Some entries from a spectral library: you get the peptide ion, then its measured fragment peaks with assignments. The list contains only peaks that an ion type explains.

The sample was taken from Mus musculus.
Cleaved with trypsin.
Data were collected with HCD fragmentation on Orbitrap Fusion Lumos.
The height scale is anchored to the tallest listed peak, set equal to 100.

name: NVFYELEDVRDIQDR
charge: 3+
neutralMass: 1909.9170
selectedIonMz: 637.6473
ms2:
  175.119: 33.88  # y1
  186.124: 55.37  # a2
  196.108: 49.68  # b2-H2O
  214.119: 18.82  # b2
  245.077: 6.00  # int ED
  290.149: 11.89  # y2
  361.189: 6.83  # b3
  451.247: 46.31  # y7²⁺
  531.288: 8.43  # y4
  629.822: 18.68  # y10²⁺
  646.320: 5.96  # y5
  694.350: 13.67  # y11²⁺
  775.878: 41.08  # y12²⁺
  811.399: 10.06  # b13²⁺
  849.411: 100.00  # y13²⁺
Confidence in the match: confident, 99%